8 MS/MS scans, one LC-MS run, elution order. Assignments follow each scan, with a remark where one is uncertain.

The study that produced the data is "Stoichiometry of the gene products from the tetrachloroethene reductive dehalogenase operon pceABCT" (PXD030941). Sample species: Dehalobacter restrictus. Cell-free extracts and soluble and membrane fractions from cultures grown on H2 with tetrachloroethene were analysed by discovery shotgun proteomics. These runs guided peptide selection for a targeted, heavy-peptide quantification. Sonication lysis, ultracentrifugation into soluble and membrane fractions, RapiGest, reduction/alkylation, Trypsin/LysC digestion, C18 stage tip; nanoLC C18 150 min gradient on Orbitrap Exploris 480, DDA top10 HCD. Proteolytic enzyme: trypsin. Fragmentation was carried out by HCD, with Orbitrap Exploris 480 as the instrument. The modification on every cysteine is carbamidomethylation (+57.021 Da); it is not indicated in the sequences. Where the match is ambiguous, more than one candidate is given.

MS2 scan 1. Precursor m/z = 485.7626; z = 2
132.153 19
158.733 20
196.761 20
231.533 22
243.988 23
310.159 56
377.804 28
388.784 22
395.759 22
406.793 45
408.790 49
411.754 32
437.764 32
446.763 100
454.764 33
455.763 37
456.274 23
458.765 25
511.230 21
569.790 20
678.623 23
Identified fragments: none made
Peptide call: no reliable match

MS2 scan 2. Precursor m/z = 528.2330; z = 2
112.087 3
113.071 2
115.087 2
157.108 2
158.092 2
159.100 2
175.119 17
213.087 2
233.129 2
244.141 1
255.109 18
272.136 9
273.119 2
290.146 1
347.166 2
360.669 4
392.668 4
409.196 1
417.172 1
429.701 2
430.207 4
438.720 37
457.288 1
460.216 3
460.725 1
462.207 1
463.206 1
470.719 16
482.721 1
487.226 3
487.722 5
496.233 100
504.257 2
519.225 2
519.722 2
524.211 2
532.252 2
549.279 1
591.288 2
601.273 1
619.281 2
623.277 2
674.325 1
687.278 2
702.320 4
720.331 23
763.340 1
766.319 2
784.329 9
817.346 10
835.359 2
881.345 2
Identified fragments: 496.233 = p-CH4SO^2, 438.720 = y_7-CH4SO^2, 720.331 = y_6-CH4SO, 255.109 = b_2-NH3, 175.119 = y_1, 470.719 = y_7^2, 817.346 = b_7-CH4SO, 272.136 = b_2, 784.329 = y_6, 702.320 = b_6-CH4SO, 392.668 = y_6^2, 360.669 = y_6-CH4SO^2, 460.216 = y_4-CH4SO, 112.087 = Imm-R-NH3, 532.252 = b_4, 158.092 = y_1-NH3, 504.257 = a_4, 591.288 = a_5, 519.722 = p-NH3^2, 766.319 = b_6, 623.277 = y_5-CH4SO, 619.281 = b_5, 881.345 = b_7, 524.211 = y_4, 519.225 = p-H2O^2, 157.108 = y_1-H2O, 273.119 = y_2-NH3, 687.278 = y_5, 244.141 = a_2, 290.146 = y_2, 462.207 = y_7-NH3^2, 601.273 = b_5-H2O
Peptide call: DRPYSM(+15.99)DR
Certainty: almost certain

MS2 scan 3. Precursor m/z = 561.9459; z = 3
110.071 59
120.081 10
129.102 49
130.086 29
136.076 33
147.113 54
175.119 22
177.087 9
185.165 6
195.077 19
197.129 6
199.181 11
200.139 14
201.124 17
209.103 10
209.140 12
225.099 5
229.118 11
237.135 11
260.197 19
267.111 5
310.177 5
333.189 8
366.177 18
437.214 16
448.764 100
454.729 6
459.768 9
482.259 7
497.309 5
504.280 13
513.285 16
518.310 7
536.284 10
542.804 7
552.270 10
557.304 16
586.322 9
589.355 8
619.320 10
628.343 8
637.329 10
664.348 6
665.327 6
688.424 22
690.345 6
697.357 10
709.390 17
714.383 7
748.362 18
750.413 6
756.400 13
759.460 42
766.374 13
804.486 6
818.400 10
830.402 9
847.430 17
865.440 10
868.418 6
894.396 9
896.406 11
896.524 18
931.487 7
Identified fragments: none made
Peptide call: unknown
A peptide near this m/z would explain some peaks: VEHAVETVIK/2 at m/z 562.82, with 147.113 = y_1, 229.118 = b_2, 260.197 = y_2, 366.177 = b_3, 437.214 = b_4, 536.284 = b_5, 589.355 = y_5, 665.327 = b_6, 688.424 = y_6, 759.460 = y_7, 766.374 = b_7, 865.440 = b_8, 896.524 = y_8

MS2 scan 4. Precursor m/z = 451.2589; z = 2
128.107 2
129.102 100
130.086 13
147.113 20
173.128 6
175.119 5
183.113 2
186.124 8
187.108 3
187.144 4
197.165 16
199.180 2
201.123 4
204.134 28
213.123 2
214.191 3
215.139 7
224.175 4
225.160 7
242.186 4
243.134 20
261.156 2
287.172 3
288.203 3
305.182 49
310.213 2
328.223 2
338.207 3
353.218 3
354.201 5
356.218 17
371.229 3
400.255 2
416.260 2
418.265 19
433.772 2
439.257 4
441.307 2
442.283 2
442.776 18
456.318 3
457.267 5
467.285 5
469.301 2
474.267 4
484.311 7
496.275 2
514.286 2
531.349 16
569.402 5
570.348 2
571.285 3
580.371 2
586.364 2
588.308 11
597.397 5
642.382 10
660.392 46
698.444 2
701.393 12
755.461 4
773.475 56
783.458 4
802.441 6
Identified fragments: 701.393 = y_6, 588.308 = y_5, 173.128 = a_2, 802.441 = y_7, 175.119 = y_1, 201.123 = b_2, 474.267 = y_4, 288.203 = y_2, 571.285 = y_5-NH3, 183.113 = b_2-H2O
Peptide call: VTINGELR
Certainty: highly likely
Likely co-fragmented peptide: KLELITGK/2 at m/z 451.29, with 147.113 = y_1, 204.134 = y_2, 242.186 = b_2, 305.182 = y_3, 371.229 = b_3, 418.265 = y_4, 484.311 = b_4, 531.349 = y_5, 597.397 = b_5, 660.392 = y_6, 698.444 = b_6, 755.461 = b_7, 773.475 = y_7

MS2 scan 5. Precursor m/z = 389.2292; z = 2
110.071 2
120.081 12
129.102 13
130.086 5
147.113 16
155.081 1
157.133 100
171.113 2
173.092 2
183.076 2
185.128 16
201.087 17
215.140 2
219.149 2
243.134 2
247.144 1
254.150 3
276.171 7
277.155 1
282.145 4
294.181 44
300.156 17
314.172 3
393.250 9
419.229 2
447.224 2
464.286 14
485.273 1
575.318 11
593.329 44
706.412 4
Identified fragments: 157.133 = a_2, 593.329 = y_5, 294.181 = y_2, 300.156 = int EAV, 201.087 = int EA, 185.128 = b_2, 147.113 = y_1, 464.286 = y_4, 129.102 = y_1-H2O, 120.081 = Imm-F, 575.318 = y_5-H2O, 393.250 = y_3, 276.171 = y_2-H2O, 130.086 = y_1-NH3, 706.412 = y_6, 282.145 = int EAV-H2O, 314.172 = b_3, 183.076 = int EA-H2O, 173.092 = int EA-CO, 243.134 = int IE, 215.140 = int IE-CO, 219.149 = int VF-CO, 171.113 = int AV, 447.224 = int EAVF, 247.144 = int VF, 277.155 = y_2-NH3
Peptide call: AIEAVFK
Certainty: almost certain

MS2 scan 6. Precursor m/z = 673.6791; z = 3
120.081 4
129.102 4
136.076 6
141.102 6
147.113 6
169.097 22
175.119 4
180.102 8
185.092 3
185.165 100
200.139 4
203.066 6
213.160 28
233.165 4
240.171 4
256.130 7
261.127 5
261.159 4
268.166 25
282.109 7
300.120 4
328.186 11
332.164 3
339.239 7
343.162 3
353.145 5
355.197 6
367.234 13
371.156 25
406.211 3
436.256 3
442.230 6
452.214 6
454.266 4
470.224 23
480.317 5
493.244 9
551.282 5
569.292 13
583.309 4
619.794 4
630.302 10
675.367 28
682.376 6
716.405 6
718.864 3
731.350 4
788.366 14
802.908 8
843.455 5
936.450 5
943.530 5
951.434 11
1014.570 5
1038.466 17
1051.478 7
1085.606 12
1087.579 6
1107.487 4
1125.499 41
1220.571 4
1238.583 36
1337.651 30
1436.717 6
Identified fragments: 185.165 = a_2, 1125.499 = y_10, 1238.583 = y_11, 1337.651 = y_12, 213.160 = b_2, 371.156 = int DSPA, 268.166 = int PAV, 169.097 = int PA, 1038.466 = y_9, 788.366 = y_7, 367.234 = int PAVV, 951.434 = y_8, 328.186 = b_3, 630.302 = y_5, 493.244 = y_4, 802.908 = y_15^2, 282.109 = int DSP-H2O, 256.130 = int SPA, 355.197 = int SPAV, 141.102 = int PA-CO, 147.113 = y_1, 1436.717 = y_13, 682.376 = b_7, 136.076 = Imm-Y, 203.066 = int DS, 480.317 = int PAVVL, 731.350 = y_6, 1107.487 = y_10-H2O, 129.102 = y_1-H2O, 300.120 = int DSP, 1220.571 = y_11-H2O, 619.794 = y_11^2, 583.309 = b_6, 406.211 = y_3, 185.092 = int SP, 718.864 = y_13^2
Peptide call: LVDSPAVVLSSYGTHSMQK
Certainty: almost certain

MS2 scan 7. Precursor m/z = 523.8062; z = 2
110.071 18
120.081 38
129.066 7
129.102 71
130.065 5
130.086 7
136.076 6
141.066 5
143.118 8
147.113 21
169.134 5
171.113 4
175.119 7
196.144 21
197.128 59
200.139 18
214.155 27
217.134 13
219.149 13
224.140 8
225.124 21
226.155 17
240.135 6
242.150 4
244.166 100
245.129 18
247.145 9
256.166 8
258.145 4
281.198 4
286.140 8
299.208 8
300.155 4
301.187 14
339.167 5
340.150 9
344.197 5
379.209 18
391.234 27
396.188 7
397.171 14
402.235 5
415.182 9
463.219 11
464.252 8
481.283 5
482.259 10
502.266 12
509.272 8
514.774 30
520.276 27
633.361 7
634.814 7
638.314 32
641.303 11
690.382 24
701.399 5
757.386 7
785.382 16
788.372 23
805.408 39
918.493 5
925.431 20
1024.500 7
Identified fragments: 129.102 = y_1-H2O, 120.081 = Imm-F, 147.113 = y_1, 301.187 = y_3, 219.149 = a_2, 247.145 = b_2, 130.086 = y_1-NH3, 701.399 = y_6, 402.235 = y_4
Peptide call: VFVWLTPGK
Certainty: more likely than not
Likely co-fragmented peptide: AKVPFVHFFDGFR/3 at m/z 522.95, with 175.119 = y_1, 200.139 = b_2, 299.208 = b_3, 379.209 = y_3, 641.303 = y_5, 788.372 = y_6, 925.431 = y_7, 1024.500 = y_8

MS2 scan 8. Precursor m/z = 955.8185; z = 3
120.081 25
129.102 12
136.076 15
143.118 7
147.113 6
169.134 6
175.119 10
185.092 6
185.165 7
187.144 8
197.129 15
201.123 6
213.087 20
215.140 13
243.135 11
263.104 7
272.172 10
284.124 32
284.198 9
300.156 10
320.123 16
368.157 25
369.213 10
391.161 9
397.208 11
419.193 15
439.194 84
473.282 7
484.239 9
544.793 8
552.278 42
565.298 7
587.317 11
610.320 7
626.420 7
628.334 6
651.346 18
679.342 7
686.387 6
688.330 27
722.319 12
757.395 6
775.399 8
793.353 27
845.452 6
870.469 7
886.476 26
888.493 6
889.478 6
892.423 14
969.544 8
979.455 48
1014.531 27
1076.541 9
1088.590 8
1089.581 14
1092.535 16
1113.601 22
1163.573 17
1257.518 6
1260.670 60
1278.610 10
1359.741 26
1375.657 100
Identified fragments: none made
Peptide call: no reliable match